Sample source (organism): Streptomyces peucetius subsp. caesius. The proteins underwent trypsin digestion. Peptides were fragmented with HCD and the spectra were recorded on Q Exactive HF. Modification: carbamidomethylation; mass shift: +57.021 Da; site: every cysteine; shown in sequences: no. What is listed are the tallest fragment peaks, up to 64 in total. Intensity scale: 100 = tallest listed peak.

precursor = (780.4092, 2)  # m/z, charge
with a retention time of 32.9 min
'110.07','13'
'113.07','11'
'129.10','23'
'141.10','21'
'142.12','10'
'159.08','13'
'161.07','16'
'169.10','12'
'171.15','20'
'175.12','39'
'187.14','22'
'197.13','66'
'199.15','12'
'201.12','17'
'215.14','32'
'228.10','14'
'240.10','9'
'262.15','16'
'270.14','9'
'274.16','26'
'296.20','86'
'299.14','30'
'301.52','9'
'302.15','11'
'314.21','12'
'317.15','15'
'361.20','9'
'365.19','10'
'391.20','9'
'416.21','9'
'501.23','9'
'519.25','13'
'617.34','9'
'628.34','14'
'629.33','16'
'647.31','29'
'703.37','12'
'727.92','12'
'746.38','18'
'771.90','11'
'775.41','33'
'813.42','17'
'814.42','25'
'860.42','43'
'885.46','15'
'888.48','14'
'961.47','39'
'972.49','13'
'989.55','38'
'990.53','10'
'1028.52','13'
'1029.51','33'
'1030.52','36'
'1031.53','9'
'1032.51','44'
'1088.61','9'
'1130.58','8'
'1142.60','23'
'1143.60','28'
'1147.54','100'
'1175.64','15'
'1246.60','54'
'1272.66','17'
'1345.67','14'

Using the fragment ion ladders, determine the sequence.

Precursor (2+) at m/z 780.4092: neutral mass 1558.804 Da.

From the C-terminus, the y series, with water plus one proton (19.018) as its origin:
y1 175.12: +156.10 = R
y2 262.15: +87.03 = S
y3 391.20: +129.05 = E
y4 519.25: +128.05 = Q
y5 647.31: +128.06 = Q
y6 746.38: +99.07 = V
y7 860.42: +114.04 = N
y8 961.47: +101.05 = T
y9 1032.51: +71.04 = A
y10 1147.54: +115.03 = D
y11 1246.60: +99.06 = V
y12 1345.67: +99.07 = V
From the final y ion to the whole peptide (MH+): 214.14 = maybe L/I + T; order not shown

The b-ion series, read from the N-terminus, with a start of 1.007 (one proton):
b2 215.14: +214.13 = maybe L/I + T; order not shown
b3 314.21: +99.07 = V
b(n) 814.42: +500.21 = a gap (residues unknown)

From these steps alone: (214.13 Da)VVDATNVQQESR.

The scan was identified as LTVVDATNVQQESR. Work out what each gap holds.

LT weighs 214.132, for the gap of 214.13.
Calculated mass 1558.795 Da; observed 1558.804 Da.

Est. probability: 0.99
Identified fragments:
mz,ion
175.12,y1+
262.15,y2+
391.20,y3+
519.25,y4+
647.31,y5+
746.38,y6+
860.42,y7+
961.47,y8+
1032.51,y9+
1147.54,y10+
1246.60,y11+
1345.67,y12+
215.14,b2+
314.21,b3+
814.42,b8+
197.13,b2-H2O+
296.20,b3-H2O+
187.14,a2+
771.90,p-NH3++
171.15,internal-VV-CO
199.15,internal-VV
201.12,internal-TV